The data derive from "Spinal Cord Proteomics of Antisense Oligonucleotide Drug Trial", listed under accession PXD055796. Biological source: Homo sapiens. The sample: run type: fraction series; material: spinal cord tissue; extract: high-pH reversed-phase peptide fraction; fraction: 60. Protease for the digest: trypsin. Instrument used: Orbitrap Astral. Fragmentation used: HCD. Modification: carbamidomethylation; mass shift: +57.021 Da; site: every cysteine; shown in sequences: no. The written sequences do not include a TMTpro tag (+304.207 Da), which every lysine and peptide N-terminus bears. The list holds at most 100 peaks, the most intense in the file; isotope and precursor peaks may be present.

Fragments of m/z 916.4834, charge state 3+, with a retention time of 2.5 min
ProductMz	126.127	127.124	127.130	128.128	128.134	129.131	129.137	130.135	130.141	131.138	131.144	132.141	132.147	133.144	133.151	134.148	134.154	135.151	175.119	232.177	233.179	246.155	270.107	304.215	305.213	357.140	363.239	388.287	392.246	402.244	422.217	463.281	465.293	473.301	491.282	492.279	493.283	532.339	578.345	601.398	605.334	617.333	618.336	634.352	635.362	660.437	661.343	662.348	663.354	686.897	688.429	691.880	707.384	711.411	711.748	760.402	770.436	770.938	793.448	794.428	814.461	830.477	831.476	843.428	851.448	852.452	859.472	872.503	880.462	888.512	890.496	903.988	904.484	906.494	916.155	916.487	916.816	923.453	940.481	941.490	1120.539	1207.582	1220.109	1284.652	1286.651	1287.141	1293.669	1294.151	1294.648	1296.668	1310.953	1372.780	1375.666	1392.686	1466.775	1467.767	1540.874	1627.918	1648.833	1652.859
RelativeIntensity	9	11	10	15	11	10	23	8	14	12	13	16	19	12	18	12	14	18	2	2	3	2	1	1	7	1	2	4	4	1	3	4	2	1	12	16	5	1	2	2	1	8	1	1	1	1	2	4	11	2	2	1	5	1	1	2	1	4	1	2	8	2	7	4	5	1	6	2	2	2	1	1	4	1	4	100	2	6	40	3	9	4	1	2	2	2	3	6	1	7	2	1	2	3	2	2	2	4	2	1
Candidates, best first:
  SVSESGPGDSPAKPPEGSAGVAR | 99%
PTMs: only the fixed ones; Monoisotopic mass: 2746.4383 Da; Share of listed intensity explained: 77%; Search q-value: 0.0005; From protein: Caskin-1 (CASKIN1, Q8WXD9); Protein positions: 423-445; Protein's organism: Homo sapiens; Neutral mass: 2746.428 Da
Identified fragments:
916.487 → parent+++
940.481 → y10
129.137 → tag reporter
132.147 → tag reporter
135.151 → tag reporter
133.151 → tag reporter
132.141 → tag reporter
128.128 → tag reporter
134.154 → tag reporter
130.141 → tag reporter
131.144 → tag reporter
131.138 → tag reporter
134.148 → tag reporter
133.144 → tag reporter
127.124 → tag reporter
128.134 → tag reporter
129.131 → tag reporter
127.130 → tag reporter
1120.539 → b9
126.127 → tag reporter
130.135 → tag reporter
617.333 → y7
814.461 → y14++
305.213 → tag ion
923.453 → y10-NH3
851.448 → b6
707.384 → b4
843.428 → y9
1627.918 → y14
770.938 → y13++
904.484 → b13++
392.246 → b1
1207.582 → b10
422.217 → y9++
941.490 → y10 M+1
916.816 → parent+++ M+1
175.119 → y1
794.428 → b5
246.155 → y2
688.429 → internal SPAK
686.897 → y11++
578.345 → b3
1540.874 → y13
601.398 → internal PAK
1375.666 → b12
402.244 → y4
1372.780 → y11
270.107 → internal PGD
357.140 → internal PGDS
852.452 → b6 M+1
473.301 → b2-H2O
618.336 → y7 M+1